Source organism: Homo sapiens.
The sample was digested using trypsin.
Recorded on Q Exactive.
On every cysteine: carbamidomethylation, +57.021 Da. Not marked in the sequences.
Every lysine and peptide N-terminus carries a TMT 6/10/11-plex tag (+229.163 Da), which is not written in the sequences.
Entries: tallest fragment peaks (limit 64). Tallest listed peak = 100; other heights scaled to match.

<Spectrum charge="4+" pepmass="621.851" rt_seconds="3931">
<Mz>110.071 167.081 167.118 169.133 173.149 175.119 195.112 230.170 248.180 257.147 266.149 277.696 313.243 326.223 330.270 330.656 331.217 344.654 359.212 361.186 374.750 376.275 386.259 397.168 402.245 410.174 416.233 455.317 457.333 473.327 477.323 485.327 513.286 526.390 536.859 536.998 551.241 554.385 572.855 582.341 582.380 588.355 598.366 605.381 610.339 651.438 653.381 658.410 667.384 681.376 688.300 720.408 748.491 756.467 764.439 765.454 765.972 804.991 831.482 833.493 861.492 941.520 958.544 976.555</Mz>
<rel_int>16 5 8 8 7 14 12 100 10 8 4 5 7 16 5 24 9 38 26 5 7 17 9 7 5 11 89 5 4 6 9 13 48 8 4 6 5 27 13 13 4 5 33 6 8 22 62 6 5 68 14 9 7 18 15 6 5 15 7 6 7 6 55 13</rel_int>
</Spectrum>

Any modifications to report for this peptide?
Yes: phosphorylation on S14.

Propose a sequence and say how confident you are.
EGPPAPPPVKPPPS(ph)PVNIR (prob. 99%)

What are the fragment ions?
* 167.118 = internal PP-28
* 175.119 = y1
* 195.112 = internal PP
* 230.170 = cleaved tag
* 266.149 = internal PPA
* 331.217 = a1
* 359.212 = b1
* 402.245 = y3
* 416.233 = b2
* 455.317 = internal KP
* 457.333 = internal VK
* 513.286 = b3
* 554.385 = internal PVK
* 582.341 = a4
* 598.366 = y5
* 610.339 = b4
* 651.438 = internal PPVK
* 653.381 = a5
* 658.410 = y10-98^2+
* 667.384 = y6-98
* 681.376 = b5
* 688.300 = internal PS(ph)PVNI
* 748.491 = internal PPPVK
* 756.467 = y12-98^2+
* 764.439 = y7-98
* 804.991 = y13-98^2+
* 861.492 = y8-98
* 958.544 = y9-98

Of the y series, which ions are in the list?
y1, y3 and y5.

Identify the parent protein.
WAS/WASL-interacting protein family member 2 (WIPF2, Q8TF74), residues 222 to 240.